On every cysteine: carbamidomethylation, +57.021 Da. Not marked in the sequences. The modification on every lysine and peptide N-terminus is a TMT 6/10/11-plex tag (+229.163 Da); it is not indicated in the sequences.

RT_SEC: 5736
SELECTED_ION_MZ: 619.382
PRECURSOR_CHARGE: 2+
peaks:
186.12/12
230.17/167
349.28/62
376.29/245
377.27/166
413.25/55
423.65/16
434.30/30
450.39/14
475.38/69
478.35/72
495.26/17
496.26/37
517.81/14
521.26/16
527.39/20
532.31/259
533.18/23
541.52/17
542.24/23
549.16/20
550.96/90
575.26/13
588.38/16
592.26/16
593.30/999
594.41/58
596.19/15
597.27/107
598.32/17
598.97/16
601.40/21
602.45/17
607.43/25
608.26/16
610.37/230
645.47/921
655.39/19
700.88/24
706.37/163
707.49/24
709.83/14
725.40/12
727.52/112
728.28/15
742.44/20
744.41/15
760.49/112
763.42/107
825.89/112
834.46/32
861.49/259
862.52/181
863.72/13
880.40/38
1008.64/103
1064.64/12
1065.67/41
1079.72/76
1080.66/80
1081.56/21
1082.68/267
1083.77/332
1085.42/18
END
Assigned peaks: y1 +K = 376.29, y2 +V = 475.38, y3 +G = 532.31, y4 +I = 645.47, y5 +D = 760.49, y6 +T = 861.49, b1 +F = 377.27, b2 +T = 478.35, b3 +D = 593.30, b4 +I = 706.37, b5 +G = 763.42, b6 +V = 862.52, y5-H2O = 742.44, a1 = 349.28, a6 = 834.46, precursor-H2O^2 = 610.37, y3 iso1 = 533.18, b3 iso1 = 594.41, b4 iso1 = 707.49
Peptide matches:
* FTDIGVK, probability 99%
Chemical formula: C52[13C]8H98N10[15N]2O15; Intensity explained: 65%; Cleavages seen: 6 of 6; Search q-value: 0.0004; From protein: Protein SDA1 (PAPYR_3715, A0ABQ8UTD5); Protein positions: 462-468; Observed mass: 1236.749 Da

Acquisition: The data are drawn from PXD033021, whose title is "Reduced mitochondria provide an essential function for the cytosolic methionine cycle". The sample analysed here came from Paratrimastix pyriformis. Sample conditions: material: cells; tmt channels: differential centrifugation subcellular fractions (LOPIT). The digest was prepared with trypsin. Data were collected with CID fragmentation on Orbitrap Fusion. The fragment scans are low resolution (about ±0.5 m/z).